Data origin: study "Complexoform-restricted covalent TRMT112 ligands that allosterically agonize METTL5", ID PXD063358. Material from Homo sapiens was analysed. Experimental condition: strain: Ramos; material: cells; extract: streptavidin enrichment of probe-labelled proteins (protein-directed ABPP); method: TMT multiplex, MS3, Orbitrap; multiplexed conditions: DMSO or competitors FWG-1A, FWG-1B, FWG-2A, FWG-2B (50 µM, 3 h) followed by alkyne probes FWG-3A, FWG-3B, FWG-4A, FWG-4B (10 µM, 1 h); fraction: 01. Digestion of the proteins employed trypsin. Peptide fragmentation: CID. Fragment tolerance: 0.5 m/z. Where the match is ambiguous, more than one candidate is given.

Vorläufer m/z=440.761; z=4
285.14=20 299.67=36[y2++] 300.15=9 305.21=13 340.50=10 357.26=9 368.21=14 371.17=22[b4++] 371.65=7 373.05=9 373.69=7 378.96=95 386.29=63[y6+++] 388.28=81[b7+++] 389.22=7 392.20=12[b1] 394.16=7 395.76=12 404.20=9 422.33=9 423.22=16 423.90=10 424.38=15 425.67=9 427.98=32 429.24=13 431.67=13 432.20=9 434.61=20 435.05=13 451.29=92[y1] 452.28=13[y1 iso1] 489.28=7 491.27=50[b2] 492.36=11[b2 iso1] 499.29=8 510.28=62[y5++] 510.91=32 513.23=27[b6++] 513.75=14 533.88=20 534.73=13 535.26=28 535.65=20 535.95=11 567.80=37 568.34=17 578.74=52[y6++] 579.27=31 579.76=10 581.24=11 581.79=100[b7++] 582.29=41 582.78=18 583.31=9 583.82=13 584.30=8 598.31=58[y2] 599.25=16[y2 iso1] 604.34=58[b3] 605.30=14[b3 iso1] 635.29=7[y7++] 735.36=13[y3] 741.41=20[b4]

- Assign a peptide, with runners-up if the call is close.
  [TMTpro]-SVLHHFHFK[TMTpro]
Assignment confidence: high
Other possibilities: none

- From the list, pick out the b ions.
  b1, b2, b3, b4, b6 and b7.

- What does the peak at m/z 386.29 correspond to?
  You are looking at y6+++ at m/z 386.29, which corresponds to the last 6 residues (HHFHFK), charge 3+.